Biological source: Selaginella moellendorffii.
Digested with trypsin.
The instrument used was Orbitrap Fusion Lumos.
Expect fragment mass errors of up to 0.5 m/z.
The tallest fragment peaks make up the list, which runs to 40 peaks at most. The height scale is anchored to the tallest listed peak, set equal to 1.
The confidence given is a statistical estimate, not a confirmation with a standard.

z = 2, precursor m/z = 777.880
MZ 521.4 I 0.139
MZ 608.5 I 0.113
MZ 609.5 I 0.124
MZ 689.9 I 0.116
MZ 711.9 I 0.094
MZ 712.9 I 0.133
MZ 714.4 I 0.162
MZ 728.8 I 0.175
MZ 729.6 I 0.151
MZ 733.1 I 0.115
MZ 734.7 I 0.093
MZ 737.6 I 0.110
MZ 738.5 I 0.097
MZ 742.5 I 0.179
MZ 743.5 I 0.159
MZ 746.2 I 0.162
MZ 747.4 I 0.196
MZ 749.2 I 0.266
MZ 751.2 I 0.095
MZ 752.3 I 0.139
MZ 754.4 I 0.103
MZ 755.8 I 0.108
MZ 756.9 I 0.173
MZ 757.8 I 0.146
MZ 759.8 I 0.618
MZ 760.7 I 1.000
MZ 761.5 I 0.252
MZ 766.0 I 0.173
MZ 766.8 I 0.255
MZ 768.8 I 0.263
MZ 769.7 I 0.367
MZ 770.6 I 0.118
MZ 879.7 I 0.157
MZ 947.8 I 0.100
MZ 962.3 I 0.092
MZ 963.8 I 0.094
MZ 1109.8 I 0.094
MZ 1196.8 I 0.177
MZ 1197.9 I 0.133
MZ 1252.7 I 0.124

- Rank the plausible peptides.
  {"ASTVSTEAAESSSSIK": "confident, 99%"}

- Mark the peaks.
  521.4 = y5; 608.5 = y6; 737.6 = y7; 742.5 = y15++; 747.4 = b8; 879.7 = y9; 1109.8 = y11; 1196.8 = y12; 1197.9 = y12 13C

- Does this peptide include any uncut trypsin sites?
  The peptide contains none.

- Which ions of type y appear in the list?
  y5, y6, y7, y9, y11, y12 and y15.

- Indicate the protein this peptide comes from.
  Uncharacterized protein (SELMODRAFT_427052, D8SYC9), residues 217 to 232.

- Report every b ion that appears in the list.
  b8.